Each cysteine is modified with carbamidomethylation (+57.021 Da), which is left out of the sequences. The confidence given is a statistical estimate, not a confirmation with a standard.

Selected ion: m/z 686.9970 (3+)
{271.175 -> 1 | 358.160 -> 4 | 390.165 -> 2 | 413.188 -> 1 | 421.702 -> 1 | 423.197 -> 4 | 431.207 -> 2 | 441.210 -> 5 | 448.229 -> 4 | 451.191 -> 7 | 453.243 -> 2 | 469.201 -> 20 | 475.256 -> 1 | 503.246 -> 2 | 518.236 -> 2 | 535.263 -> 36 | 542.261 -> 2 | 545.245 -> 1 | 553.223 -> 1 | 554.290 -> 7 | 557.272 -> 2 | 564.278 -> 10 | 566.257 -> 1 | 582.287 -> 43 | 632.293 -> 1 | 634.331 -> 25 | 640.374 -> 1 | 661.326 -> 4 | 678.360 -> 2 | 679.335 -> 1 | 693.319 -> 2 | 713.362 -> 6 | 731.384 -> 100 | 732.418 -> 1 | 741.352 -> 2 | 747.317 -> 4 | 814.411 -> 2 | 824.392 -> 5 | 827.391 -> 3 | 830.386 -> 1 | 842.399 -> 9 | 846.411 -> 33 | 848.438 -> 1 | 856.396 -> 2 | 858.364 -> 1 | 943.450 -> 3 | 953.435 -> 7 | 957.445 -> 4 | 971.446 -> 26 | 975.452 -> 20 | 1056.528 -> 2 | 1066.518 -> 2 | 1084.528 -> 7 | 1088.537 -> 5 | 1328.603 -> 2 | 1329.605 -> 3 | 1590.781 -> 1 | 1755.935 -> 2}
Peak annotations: 448.229 [y3 +CLR], 535.263 [y4 +S], 634.331 [y5 +V], 731.384 [y6 +P], 846.411 [y7 +D], 975.452 [y8 +E], 1088.537 [y9 +L], 1590.781 [y13], 469.201 [b4], 582.287 [b5 +I], 679.335 [b6 +P], 842.399 [b7 +Y], 421.702 [b7(2+)], 971.446 [b8 +E], 1084.528 [b9 +L], 1328.603 [b11 +ED], 271.175 [y2-NH3], 431.207 [y3-NH3], 518.236 [y4-NH3], 957.445 [y8-H2O], 451.191 [b4-H2O], 564.278 [b5-H2O], 661.326 [b6-H2O], 824.392 [b7-H2O], 953.435 [b8-H2O], 1066.518 [b9-H2O], 441.210 [a4], 554.290 [a5], 814.411 [a7], 943.450 [a8], 1056.528 [a9], 358.160 [internal-LED], 390.165 [internal-PYE], 453.243 [internal-TTHI], 503.246 [internal-IPYE], 557.272 [internal-PVSCL], 632.293 [internal-PYELE], 747.317 [internal-PYELED], 1329.605 [b11+i]
Best candidate: ETTHIPYELEDPVSCLR - 0.99
Modified residues: only the fixed ones
Monoisotopic mass: 2057.9728 Da
Precursor mass error: -1.8 ppm
Explained intensity: 92%
Bond coverage: 11 of 16
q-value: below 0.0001
Precursor neutral mass: 2057.969 Da

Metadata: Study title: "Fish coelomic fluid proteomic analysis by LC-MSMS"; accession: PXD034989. The digest was prepared with trypsin. MS instrument: timsTOF Pro.